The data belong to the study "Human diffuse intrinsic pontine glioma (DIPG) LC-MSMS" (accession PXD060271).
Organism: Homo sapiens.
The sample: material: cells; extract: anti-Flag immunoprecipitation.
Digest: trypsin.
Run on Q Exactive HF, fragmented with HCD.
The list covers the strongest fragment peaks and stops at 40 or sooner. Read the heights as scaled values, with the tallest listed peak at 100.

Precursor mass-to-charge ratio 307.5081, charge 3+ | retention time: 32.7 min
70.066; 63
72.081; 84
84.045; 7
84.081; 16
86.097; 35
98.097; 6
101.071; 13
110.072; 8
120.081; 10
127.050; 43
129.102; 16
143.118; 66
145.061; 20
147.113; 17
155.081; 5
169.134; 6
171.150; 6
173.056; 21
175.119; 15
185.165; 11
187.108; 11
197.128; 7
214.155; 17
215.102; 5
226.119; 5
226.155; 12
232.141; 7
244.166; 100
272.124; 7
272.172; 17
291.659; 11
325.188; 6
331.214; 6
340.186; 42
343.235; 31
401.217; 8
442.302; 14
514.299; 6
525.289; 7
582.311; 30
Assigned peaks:
175.12: y1
232.14: y2
525.29: y5
582.31: y6
291.66: y6^2
340.19: y7^2
143.12: a1
214.16: a2
155.08: internal PG
226.12: internal APG
70.07: immonium P
72.08: immonium V
86.10: immonium L/I
110.07: immonium H
Suggested sequence: [Carbamidomethyl]-LAPGGHVGR
Confidence: 70%
Other possibilities: something else (30%)